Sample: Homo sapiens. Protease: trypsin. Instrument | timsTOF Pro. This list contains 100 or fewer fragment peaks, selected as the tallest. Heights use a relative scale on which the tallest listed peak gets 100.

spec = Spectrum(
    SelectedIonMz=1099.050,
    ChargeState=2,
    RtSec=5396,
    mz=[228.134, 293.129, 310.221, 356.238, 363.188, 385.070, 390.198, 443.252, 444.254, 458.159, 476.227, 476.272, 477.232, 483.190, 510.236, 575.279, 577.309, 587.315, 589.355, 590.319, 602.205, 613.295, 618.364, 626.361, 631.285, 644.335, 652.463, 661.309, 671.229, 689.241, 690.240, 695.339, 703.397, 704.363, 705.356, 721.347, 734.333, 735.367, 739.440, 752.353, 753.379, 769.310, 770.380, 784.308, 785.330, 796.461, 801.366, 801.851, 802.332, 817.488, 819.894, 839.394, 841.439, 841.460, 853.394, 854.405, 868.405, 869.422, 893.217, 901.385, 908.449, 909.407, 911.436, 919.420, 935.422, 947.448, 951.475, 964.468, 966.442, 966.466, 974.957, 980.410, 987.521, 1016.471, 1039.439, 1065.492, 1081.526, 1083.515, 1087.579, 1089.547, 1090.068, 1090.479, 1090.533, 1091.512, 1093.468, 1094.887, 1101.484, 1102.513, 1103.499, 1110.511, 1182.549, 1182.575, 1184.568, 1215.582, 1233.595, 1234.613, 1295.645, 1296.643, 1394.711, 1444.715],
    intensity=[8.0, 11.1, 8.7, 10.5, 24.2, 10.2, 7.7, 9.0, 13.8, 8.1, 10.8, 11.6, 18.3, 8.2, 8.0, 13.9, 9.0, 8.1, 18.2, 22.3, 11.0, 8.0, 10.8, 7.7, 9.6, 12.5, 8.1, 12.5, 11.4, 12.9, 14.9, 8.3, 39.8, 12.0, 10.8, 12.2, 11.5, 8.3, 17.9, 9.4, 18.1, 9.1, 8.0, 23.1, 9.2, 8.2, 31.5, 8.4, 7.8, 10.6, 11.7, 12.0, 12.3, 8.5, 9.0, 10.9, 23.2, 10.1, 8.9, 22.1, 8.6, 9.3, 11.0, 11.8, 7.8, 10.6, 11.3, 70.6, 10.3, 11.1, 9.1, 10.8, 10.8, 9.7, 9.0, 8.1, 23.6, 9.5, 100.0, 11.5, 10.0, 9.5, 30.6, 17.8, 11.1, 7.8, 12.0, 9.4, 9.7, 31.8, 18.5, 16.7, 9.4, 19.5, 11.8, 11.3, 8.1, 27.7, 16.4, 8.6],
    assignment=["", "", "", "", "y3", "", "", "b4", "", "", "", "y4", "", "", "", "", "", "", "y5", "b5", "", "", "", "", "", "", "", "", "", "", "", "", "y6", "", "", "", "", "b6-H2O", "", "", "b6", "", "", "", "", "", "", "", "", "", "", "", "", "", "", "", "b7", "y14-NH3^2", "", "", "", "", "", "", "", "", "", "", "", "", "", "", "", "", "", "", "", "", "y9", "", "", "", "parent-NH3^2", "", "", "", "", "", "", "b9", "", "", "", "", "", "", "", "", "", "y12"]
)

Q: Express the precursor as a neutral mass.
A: It comes to 2196.085 Da, via (m/z − 1.00728) × 2.

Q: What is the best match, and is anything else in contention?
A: TLIDFYDNQPC[Propionamide]INLIESK [0.99]